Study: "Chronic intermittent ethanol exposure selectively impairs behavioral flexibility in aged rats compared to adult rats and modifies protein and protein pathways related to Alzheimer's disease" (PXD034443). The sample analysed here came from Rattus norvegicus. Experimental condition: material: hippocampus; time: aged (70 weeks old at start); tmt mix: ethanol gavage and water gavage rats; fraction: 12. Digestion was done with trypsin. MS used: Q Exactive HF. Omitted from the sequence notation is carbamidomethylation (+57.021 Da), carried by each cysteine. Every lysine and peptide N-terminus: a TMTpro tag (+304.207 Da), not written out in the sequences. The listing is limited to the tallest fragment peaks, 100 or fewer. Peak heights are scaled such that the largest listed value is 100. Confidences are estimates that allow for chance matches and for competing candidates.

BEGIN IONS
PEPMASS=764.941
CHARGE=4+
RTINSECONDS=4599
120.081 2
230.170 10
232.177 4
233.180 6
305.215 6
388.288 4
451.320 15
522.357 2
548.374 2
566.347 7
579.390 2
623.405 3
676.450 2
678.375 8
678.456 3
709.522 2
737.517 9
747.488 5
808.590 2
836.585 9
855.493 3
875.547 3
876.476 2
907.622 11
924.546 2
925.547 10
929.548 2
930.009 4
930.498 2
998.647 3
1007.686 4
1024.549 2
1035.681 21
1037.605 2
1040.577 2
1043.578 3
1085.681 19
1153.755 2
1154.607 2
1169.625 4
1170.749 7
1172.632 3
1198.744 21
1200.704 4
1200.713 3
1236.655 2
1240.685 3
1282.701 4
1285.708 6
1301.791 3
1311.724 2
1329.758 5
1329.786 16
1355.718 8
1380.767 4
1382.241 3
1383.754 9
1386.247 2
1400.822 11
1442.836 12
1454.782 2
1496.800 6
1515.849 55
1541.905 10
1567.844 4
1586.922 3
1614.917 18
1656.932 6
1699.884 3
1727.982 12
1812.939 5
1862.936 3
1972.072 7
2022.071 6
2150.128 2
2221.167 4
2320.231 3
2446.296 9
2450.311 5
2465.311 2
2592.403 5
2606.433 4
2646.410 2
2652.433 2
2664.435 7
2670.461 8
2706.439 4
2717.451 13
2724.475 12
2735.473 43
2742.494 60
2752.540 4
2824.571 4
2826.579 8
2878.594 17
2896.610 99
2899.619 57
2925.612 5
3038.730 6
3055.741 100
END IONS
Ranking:
- KVAQYMADVLEDSKDK [99%]
Molecular formula: C111[13C]28H230N24[15N]8O40S; Intensity explained: 33%; Backbone bonds with an ion: 15 of 15; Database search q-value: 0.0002; From protein: V-type proton ATPase subunit C 1 (Atp6v1c1, Q5FVI6); Species: Rattus norvegicus; Observed mass: 3055.735 Da
Peak identities: 451.320 (y1), 566.347 (y2), 998.647 (y3), 1085.681 (y4), 1200.704 (y5), 1329.758 (y6), 1442.836 (y7), 1541.905 (y8), 1656.932 (y9), 930.009 (y11++), 2022.071 (y12), 2150.128 (y13), 2221.167 (y14), 2320.231 (y15), 737.517 (b1), 836.585 (b2), 907.622 (b3), 1035.681 (b4), 1198.744 (b5), 1329.786 (b6), 1400.822 (b7), 1515.849 (b8), 1614.917 (b9), 1972.072 (b12), 2606.433 (b15), 855.493 (b10-H2O++), 709.522 (a1), 808.590 (a2), 1007.686 (a4), 1170.749 (a5), 1301.791 (a6), 1586.922 (a9), 305.215 (cleaved tag)